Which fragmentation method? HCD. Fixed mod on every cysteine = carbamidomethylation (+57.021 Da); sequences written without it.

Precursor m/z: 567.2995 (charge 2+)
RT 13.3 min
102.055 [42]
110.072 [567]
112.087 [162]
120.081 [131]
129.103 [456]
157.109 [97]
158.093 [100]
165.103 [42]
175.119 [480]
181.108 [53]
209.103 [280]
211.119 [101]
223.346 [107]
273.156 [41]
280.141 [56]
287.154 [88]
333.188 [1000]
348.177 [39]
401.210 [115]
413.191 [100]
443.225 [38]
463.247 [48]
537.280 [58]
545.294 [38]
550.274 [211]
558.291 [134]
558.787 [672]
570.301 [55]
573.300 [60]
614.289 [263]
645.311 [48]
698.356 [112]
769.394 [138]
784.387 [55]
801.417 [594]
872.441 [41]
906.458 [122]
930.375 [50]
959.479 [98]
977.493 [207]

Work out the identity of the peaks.
y1 +R	175.119
y3 +TG	333.188
y6 +HLD	698.356
y7 +A	769.394
y8 +H	906.458
y9 +A	977.493
b5	573.300
b5²⁺	287.154
b7 +LD	801.417
b7²⁺	401.210
b9 +TG	959.479
y1-H2O	157.109
y1-NH3	158.093
b2-NH3	211.119
b3-NH3	348.177
b7-NH3	784.387
b8-NH3²⁺	443.225
parent-H2O²⁺	558.291
parent-NH3²⁺	558.787
internal AH-CO	181.108
internal AH	209.103
internal AHA	280.141
immonium H	110.072
immonium R-NH3	112.087

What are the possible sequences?
- RAHAHLDTGR | secure, 99%

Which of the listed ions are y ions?
y1, y3, y6, y7, y8 and y9.

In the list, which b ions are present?
b5, b7 and b9.

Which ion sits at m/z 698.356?
m/z 698.356 is due to y6, that is, the last 6 residues (HLDTGR), charge 1+.

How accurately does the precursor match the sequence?
The mass error is -0.5 ppm, as the calculated m/z is 567.2998.